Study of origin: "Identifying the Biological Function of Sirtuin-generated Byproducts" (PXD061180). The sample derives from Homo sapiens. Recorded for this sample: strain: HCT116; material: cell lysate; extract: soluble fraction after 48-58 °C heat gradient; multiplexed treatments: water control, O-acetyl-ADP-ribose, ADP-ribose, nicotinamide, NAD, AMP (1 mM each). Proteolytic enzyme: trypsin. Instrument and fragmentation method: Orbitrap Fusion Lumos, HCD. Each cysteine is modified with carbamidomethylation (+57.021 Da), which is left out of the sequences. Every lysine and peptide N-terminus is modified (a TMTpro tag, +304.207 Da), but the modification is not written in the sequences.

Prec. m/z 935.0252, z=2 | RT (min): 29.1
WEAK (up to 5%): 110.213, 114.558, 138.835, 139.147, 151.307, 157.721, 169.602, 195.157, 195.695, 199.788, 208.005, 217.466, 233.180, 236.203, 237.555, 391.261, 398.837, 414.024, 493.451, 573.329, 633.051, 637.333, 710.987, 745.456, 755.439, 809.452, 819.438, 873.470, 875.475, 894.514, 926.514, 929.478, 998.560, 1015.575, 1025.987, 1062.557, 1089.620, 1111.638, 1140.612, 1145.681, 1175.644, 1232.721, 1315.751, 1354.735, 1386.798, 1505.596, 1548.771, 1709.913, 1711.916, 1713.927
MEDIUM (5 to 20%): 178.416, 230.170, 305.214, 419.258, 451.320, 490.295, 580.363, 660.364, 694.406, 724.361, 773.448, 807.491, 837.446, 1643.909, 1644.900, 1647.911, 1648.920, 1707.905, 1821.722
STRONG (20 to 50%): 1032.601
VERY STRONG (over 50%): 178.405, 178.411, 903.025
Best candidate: NAM(ox)SLPQLNEK (prob. 99%)
Modified residues: oxidation on M3
Calculated mass: 1868.0323 Da
Precursor error: +1.9 ppm
Protein match: Cdc42 effector protein 4 (CDC42EP4, Q9H3Q1)
Location: 115-125
Taxon: Homo sapiens
Observed mass: 1868.036 Da
Residues the ladder does not order: P6-Q7
Fragment assignments:
451.320,y1 +K
580.363,y2 +E
694.406,y3 +N
807.491,y4 +L
1032.601,y6 +PQ
1145.681,y7 +L
1232.721,y8 +S
419.258,b1 +N
490.295,b2 +A
637.333,b3 +M(ox)
724.361,b4 +S
837.446,b5 +L
1062.557,b7 +PQ
1175.644,b8 +L
1015.575,y6-17
1315.751,y9-64
1386.798,y10-64
573.329,b3-64
660.364,b4-64
773.448,b5-64
819.438,b5-18
998.560,b7-64
1111.638,b8-64
1354.735,b10-64
391.261,a1
809.452,a5
903.025,p-64^2
926.514,p-17^2
305.214,whole tag